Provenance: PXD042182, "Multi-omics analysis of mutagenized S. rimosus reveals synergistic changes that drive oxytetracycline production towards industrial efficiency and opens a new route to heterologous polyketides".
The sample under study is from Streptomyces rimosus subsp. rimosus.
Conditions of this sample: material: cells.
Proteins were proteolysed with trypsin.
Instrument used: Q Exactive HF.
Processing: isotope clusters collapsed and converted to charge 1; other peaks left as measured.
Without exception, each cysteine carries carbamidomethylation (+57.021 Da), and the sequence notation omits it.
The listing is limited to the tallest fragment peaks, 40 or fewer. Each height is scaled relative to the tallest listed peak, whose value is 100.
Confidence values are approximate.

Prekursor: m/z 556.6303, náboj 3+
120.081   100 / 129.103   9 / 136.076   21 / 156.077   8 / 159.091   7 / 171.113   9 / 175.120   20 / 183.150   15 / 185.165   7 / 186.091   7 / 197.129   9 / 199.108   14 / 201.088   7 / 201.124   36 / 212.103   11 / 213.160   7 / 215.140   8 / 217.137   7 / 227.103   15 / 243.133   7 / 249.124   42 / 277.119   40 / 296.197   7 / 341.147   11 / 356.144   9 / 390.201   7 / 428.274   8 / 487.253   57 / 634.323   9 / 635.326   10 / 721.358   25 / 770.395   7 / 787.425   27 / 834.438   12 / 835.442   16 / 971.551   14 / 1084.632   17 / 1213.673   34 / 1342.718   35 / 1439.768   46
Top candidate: DLPEEIALPFDRPR
Confidence: 0.99
Calculated monoisotopic mass: 1666.8679 Da
Matched intensity: 52%
Source protein: Tyrocidine synthase 3 (tycC3, A0ABY3YY77)
Taxon: Streptomyces rimosus
Measured neutral mass: 1666.869 Da
Marked peaks:
immonium F 120.081
y(1) 175.120
PE-CO internal 199.108
a(2) 201.124
EI-CO internal 215.140
PE internal 227.103
EI internal 243.133
PEE internal 356.144
y(3) 428.274
y(6)-NH3 770.395
y(6) 787.425
y(8) 971.551
y(9) 1084.632
y(10) 1213.673
y(11) 1342.718
y(12) 1439.768